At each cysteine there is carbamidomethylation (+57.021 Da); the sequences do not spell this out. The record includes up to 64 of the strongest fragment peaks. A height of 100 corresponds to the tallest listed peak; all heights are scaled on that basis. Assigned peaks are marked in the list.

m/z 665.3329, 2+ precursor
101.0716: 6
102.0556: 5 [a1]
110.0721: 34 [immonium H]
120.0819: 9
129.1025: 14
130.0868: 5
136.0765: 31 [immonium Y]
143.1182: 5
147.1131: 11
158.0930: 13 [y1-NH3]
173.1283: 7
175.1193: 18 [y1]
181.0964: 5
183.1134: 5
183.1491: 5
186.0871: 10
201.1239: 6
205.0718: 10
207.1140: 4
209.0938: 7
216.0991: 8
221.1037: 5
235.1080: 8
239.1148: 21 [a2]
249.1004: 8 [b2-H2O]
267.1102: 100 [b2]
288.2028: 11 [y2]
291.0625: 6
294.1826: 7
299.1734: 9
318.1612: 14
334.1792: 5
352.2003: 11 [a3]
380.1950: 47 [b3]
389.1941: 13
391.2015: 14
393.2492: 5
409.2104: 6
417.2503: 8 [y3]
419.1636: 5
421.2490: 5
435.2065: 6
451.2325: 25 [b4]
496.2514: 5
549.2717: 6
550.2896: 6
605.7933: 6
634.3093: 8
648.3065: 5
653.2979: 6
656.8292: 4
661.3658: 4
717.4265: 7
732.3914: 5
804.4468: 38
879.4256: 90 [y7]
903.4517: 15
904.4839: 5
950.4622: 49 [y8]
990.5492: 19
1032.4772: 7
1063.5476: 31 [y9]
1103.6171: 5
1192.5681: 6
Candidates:
#1 (+27.99)-THLAPYSDELR: probable
Calculated monoisotopic mass: 1328.6361 Da; Error: +11.4 ppm; Share of listed intensity explained: 57%; Bond coverage: 6 of 10; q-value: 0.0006; Source protein: Apolipoprotein A-I (APOA1, P02647); Protein positions: 185-195; Taxon: Homo sapiens; Observed mass: 1328.651 Da; Order taken from the database: T1-H2, P5-D8

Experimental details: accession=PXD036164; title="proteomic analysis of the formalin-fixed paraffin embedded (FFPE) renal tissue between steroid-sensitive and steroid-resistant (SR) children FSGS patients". Organism of origin: Homo sapiens. Sample conditions: material: kidney biopsy, formalin-fixed paraffin-embedded; clinical group: focal segmental glomerulosclerosis (children). The protein sample was treated with trypsin for digestion. Which instrument and fragmentation? Q Exactive HF and HCD.